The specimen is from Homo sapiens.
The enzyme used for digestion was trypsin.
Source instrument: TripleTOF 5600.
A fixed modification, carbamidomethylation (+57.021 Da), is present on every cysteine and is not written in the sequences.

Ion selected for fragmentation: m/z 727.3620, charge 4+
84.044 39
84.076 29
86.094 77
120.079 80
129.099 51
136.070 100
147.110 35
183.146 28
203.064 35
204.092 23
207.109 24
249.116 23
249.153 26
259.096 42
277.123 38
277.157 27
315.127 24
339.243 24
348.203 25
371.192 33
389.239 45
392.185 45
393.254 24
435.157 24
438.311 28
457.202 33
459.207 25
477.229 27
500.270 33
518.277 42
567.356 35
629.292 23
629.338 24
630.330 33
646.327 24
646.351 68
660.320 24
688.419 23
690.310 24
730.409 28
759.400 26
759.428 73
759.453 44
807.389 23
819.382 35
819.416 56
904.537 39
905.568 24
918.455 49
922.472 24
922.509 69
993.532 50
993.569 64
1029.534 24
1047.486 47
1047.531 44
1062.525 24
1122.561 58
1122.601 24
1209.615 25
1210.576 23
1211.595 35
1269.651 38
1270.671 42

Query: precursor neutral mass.
2905.419 Da. Working: subtract the proton mass 1.00728 from the m/z, then multiply by 4.

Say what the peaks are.
mz,ion
147.110,y1 +K
389.239,y3 +EL
518.277,y4 +E
646.351,y5 +Q
759.428,y6 +L
922.472,y7 +Y
993.532,y8 +A
1122.561,y9 +E
1269.651,y10 +F
819.382,b7
918.455,b8 +V
1047.486,b9 +E
1210.576,b10 +Y
500.270,y4-H2O
203.064,a2
315.127,internal-DAQ
371.192,internal-LQE
84.044,imm. E-H2O
86.094,imm. L/I
120.079,imm. F

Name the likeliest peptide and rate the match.
DDSYKPIVEYIDAQFEAYLQEELK (confidence 99%)

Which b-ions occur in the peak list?
b7, b8, b9 and b10.